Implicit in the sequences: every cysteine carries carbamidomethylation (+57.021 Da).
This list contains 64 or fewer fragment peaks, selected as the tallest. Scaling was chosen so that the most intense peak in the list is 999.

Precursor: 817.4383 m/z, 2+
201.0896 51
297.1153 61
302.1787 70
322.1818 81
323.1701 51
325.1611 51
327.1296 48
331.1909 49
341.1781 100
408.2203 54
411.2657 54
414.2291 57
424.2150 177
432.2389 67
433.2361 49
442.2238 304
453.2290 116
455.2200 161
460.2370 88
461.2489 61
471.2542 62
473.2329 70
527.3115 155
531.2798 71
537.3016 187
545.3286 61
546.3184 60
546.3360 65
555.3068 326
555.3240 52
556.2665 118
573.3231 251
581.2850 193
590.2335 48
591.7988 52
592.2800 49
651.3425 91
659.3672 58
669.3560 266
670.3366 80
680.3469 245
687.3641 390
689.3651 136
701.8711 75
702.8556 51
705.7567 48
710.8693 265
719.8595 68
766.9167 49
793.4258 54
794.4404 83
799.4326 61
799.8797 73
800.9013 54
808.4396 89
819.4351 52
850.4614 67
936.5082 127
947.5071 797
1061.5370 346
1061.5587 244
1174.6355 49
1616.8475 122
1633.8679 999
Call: TLSGTINPGLVQMFR, probability 99%
Calculated mass: 1632.8658 Da | Matched intensity: 60% | Cleavages seen: 10 of 14 | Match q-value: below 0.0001 | Source protein: Acetylglutamate kinase (argB, B2URE3) | Organism: Akkermansia muciniphila | Observed mass: 1632.862 Da | Order taken from the database: L2-T5, F14-R15
Peak identities: 1633.8679 is precursor, 947.5071 is y8, 687.3641 is b7, 555.3068 is b6-18, 442.2238 is b5-18, 669.3560 is b7-18, 573.3231 is b6, 680.3469 is y5, 1061.5587 is y9, 581.2850 is y4, 936.5082 is b10-18, 453.2290 is y3, 341.1781 is b4-18, 808.4396 is precursor-18^2, 460.2370 is b5, 322.1818 is y2, 670.3366 is b7-17, 701.8711 is y13-17^2, 531.2798 is y9^2, 850.4614 is y7, 545.3286 is a6, 659.3672 is a7, 793.4258 is y6, 766.9167 is y14^2, 1174.6355 is y10

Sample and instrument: Derived from Akkermansia muciniphila ATCC BAA-835. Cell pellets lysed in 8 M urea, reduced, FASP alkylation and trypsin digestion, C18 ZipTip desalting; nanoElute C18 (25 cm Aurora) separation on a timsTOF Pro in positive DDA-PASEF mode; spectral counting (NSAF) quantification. Experimental condition: strain: ATCC BAA-835; treatment: monoculture; medium: BHI base medium; material: cell pellet; time: 24 h. Proteins were digested with trypsin. The instrument in this experiment was timsTOF Pro.